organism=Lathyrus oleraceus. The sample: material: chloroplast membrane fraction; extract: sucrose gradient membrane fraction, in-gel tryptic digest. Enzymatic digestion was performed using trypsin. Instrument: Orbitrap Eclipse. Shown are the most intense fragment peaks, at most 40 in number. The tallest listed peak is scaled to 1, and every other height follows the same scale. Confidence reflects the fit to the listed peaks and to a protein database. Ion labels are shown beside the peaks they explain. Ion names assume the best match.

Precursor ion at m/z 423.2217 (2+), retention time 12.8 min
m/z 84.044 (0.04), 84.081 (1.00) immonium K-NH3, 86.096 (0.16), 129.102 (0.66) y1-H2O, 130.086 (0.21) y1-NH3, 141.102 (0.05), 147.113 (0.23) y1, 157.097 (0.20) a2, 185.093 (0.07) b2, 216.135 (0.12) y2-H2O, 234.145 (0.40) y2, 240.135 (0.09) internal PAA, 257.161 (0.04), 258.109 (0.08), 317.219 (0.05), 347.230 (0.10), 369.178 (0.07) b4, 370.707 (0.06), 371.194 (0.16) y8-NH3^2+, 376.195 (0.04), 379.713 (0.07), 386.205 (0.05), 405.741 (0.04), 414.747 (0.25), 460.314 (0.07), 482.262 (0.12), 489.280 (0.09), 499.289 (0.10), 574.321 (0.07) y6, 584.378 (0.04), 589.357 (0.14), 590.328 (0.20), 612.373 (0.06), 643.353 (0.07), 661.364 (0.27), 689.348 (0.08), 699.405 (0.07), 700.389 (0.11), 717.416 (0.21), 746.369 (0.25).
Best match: SPSPAATSK (prob. 0.99)
Chemical formula: C35H60N10O14
Share of listed intensity explained: 53%
Bond coverage: 5 of 8
Neutral mass: 844.429 Da